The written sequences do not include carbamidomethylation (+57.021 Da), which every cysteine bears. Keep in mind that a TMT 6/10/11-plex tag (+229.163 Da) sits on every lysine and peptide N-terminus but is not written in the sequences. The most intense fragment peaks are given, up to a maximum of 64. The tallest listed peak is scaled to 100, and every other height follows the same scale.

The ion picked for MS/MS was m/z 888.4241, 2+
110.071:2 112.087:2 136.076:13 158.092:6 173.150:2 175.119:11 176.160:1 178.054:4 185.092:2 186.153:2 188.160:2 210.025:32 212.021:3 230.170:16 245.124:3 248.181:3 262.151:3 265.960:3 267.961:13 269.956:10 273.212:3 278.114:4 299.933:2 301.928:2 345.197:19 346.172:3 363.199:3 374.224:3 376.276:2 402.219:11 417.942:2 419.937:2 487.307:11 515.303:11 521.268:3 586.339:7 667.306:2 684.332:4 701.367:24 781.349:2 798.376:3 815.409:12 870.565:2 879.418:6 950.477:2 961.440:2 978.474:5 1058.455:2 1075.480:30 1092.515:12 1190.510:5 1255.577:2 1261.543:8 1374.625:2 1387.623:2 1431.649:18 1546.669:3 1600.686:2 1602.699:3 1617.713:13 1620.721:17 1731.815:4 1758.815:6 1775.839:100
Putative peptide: DGLADNYNYGTTSR (99%)
Molecular formula: C72[13C]4H115N20[15N]O28 | Calculated mass: 1774.8325 Da | Matched intensity: 72% | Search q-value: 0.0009 | Protein match: Plakophilin-1 (PKP1, Q13835) | Species: Homo sapiens | Measured neutral mass: 1774.834 Da | Cleavage: one end was not made by the enzyme
Peak labels:
112.087 imm R-NH3
136.076 imm Y
158.092 y1-NH3+
175.119 y1+
230.170 whole tag
245.124 y2-NH3+
262.151 y2+
278.114 int. NY
345.197 b1+
346.172 y3-NH3+
363.199 y3+
374.224 a2+
402.219 b2+
487.307 a3+
515.303 b3+
521.268 y5+
586.339 b4+
667.306 y6-NH3+
684.332 y6+
701.367 b5+
781.349 y7-NH3+
798.376 y7+
815.409 b6+
879.418 p-H2O++
950.477 a7+
961.440 y8+
978.474 b7+
1058.455 y9-NH3+
1075.480 y9+
1092.515 b8+
1190.510 y10+
1255.577 b9+
1261.543 y11+
1374.625 y12+
1431.649 y13+
1775.839 p+

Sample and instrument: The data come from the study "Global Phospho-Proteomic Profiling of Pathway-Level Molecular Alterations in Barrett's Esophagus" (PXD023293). Species of origin: Homo sapiens. The digest was prepared with trypsin. The experiment used Q Exactive HF-X as its mass spectrometer. Processing: isotope clusters collapsed and converted to charge 1; other peaks left as measured.